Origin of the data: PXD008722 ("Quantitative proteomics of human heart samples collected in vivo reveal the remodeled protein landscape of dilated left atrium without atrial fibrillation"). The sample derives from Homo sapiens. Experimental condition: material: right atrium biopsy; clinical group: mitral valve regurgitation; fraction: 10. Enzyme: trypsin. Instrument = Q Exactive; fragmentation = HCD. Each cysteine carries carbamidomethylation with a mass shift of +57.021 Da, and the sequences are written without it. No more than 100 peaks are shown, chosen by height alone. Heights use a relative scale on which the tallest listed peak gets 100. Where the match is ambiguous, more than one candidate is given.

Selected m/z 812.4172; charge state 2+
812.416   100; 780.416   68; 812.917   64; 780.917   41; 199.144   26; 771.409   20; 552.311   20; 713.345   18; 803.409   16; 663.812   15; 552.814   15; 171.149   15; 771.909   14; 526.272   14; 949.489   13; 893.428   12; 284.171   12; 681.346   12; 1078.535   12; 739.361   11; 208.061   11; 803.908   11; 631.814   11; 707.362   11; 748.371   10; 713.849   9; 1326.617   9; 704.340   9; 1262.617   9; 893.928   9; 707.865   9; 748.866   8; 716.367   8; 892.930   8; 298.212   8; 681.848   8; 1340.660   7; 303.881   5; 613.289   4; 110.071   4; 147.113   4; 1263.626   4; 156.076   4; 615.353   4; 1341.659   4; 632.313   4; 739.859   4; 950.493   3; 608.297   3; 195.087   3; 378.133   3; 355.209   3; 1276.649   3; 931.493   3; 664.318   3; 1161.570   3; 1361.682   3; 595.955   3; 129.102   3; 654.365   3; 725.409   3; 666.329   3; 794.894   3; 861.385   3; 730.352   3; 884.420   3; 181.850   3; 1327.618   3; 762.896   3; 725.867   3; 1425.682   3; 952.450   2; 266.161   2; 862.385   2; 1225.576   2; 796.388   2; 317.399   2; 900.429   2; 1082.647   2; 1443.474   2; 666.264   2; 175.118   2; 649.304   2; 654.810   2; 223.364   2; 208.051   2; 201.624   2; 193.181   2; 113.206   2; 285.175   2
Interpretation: VVVTM(ox)EHSAKGNAHK
Posterior probability: 0.99
Monoisotopic mass: 1622.8199 Da; Mass error: -0.0 ppm; Bond coverage: 11 of 14; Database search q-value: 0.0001; Taxon: Homo sapiens; Neutral mass: 1622.820 Da; Stretches of unproven order: H7-S8, G11-N12
Fragment ions: 110.071: imm. H, 129.102: y1-H2O, 147.113: y1, 171.149: a2, 199.144: b2, 266.161: y2-H2O, 284.171: y2, 285.175: y2 iso1, 298.212: b3, 355.209: y3, 378.133: TM(ox)E internal, 526.272: y5, 613.289: y11++, 631.814: y12-CH4SO++, 632.313: y12-CH4SO++ iso1, 654.365: y6, 654.810: y12-H2O++, 663.812: y12++, 664.318: y12++ iso1, 681.346: y13-CH4SO++, 681.848: y13-CH4SO++ iso1, 704.340: y13-H2O++, 713.345: y13++, 713.849: y13++ iso1, 725.409: y7, 730.352: b14-H2O++, 739.361: b14++, 739.859: b14++ iso1, 780.416: p-CH4SO++, 780.917: p-CH4SO++ iso1, 803.409: p-H2O++, 803.908: p-H2O++ iso1, 812.416: p++, 812.917: p++ iso1, 931.493: y9-H2O, 949.489: y9, 950.493: y9 iso1, 952.450: b9-H2O, 1078.535: y10, 1161.570: y11-CH4SO, 1225.576: y11, 1262.617: y12-CH4SO, 1263.626: y12-CH4SO iso1, 1326.617: y12, 1327.618: y12 iso1, 1340.660: b13, 1341.659: b13 iso1, 1361.682: y13-CH4SO, 1425.682: y13